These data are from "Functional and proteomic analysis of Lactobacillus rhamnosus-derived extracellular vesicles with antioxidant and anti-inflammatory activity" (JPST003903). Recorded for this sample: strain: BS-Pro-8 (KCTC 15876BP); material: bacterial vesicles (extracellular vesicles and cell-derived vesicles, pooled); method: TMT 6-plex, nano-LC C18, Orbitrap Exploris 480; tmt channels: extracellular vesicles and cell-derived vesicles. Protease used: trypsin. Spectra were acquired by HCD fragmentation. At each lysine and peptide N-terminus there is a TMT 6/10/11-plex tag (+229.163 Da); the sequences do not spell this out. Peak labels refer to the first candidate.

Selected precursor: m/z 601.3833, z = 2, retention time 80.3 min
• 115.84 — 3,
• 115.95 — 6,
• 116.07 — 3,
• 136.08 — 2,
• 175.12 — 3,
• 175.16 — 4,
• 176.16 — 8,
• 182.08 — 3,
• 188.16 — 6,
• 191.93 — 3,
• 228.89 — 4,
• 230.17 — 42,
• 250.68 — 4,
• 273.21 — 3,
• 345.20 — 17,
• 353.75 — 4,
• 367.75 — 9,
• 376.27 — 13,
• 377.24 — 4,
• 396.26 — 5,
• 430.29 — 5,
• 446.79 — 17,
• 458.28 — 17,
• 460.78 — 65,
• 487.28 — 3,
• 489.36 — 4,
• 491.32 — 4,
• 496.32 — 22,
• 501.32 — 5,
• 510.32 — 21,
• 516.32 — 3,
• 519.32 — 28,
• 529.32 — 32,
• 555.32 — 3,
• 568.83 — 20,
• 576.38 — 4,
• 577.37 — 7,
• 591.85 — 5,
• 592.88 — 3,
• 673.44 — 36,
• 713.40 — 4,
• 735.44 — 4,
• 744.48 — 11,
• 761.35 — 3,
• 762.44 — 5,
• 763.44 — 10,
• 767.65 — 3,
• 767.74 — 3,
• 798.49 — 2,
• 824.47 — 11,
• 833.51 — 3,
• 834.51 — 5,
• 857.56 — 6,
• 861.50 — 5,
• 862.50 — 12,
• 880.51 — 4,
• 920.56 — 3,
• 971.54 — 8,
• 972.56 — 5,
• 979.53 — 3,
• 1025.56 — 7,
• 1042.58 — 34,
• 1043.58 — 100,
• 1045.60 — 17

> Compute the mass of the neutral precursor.
Take the m/z, subtract 1.00728, multiply what remains by 2, and you get 1200.752 Da.

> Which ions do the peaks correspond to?
376.27 (y1), 489.36 (y2), 673.44 (y4), 744.48 (y5), 857.56 (y6), 345.20 (b1), 458.28 (b2), 529.32 (b3), 713.40 (b5), 430.29 (a2), 501.32 (a3), 230.17 (intact tag)

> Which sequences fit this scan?
DLAPSIK (high)